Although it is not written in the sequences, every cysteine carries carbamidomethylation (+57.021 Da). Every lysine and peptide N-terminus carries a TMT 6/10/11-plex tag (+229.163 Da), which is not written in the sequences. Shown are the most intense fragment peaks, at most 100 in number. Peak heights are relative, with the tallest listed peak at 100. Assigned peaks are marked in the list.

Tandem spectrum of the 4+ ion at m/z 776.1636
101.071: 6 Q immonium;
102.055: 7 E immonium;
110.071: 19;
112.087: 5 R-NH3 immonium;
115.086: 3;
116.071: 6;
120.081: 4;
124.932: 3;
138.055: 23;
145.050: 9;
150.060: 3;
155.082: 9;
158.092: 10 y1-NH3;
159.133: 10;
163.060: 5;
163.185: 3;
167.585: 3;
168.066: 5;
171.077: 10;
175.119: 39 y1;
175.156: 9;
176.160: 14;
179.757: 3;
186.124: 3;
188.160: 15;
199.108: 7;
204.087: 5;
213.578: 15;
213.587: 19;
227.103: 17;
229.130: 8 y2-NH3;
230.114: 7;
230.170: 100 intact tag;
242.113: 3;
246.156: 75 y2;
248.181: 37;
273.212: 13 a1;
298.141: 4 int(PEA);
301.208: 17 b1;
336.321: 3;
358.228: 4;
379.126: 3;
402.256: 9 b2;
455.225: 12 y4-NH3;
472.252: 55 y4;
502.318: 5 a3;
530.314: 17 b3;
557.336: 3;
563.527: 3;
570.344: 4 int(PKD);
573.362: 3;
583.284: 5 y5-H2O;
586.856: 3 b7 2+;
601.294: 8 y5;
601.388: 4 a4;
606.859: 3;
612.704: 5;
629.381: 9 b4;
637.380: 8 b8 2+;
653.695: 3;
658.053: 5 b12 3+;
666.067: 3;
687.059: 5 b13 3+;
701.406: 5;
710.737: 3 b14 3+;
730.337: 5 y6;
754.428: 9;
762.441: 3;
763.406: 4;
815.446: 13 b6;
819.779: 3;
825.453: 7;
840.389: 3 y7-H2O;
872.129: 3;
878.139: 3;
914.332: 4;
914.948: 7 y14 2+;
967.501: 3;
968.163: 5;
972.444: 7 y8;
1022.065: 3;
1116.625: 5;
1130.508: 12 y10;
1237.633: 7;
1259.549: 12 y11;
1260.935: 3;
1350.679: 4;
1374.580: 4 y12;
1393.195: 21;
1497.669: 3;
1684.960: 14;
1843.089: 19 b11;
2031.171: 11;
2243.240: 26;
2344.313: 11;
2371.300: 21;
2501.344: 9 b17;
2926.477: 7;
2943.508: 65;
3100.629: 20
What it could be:
* ATQVGEKTPKDESANQEEPEAR (0.99)
Mods: only the fixed ones | Precursor error: +0.2 ppm | Explained intensity: 48% | Cleavages seen: 17 of 21 | Organism: Homo sapiens

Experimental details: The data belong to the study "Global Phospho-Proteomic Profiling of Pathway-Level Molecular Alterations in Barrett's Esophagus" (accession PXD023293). Source species: Homo sapiens. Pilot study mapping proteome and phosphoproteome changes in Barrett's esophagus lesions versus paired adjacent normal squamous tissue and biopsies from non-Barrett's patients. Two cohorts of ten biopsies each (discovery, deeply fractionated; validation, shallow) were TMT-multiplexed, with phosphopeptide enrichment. Conditions of this sample: material: esophageal biopsy; multiplexed: Barrett's esophagus, paired adjacent normal and non-Barrett's control biopsies. The protease here was trypsin. Instrument: Q Exactive HF-X. Multiply charged fragments may be listed at their singly charged m/z, since the data were charge-deconvoluted.